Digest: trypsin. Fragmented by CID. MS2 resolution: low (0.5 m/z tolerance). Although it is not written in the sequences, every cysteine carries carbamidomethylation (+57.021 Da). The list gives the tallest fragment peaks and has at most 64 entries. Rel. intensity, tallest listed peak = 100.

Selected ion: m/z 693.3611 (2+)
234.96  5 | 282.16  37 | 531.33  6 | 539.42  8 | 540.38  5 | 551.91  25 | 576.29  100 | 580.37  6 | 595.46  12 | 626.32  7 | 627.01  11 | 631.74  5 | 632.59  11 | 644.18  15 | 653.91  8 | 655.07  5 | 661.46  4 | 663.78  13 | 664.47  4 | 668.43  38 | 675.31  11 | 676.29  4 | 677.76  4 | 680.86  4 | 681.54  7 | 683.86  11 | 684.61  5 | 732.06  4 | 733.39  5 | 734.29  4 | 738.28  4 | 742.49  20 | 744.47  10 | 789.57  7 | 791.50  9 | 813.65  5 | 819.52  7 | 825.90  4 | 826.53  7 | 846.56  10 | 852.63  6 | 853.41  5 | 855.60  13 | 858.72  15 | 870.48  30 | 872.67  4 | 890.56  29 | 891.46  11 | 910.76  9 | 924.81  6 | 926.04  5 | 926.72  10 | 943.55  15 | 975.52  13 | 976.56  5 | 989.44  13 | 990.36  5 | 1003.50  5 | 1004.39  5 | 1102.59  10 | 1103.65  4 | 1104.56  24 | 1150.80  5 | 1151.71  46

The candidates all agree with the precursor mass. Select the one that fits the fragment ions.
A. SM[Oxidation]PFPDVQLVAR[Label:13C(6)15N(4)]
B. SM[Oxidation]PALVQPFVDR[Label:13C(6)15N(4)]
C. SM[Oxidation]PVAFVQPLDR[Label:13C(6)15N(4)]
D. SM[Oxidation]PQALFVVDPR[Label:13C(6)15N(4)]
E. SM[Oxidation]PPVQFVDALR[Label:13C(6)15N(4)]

D

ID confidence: near certain
Identified fragments: y2 = 282.16, y5 = 595.46, y6 = 742.49, y7 = 855.60, y8 = 926.72, y10 = 1151.71, y10²⁺ = 576.29, b2 = 234.96, b5 = 531.33, b6 = 644.18, b7 = 791.50, b8 = 890.56, b9 = 989.44, b10 = 1104.56, b6-H2O = 626.32, precursor-H2O²⁺ = 684.61, b8 iso1 = 891.46, b9 iso1 = 990.36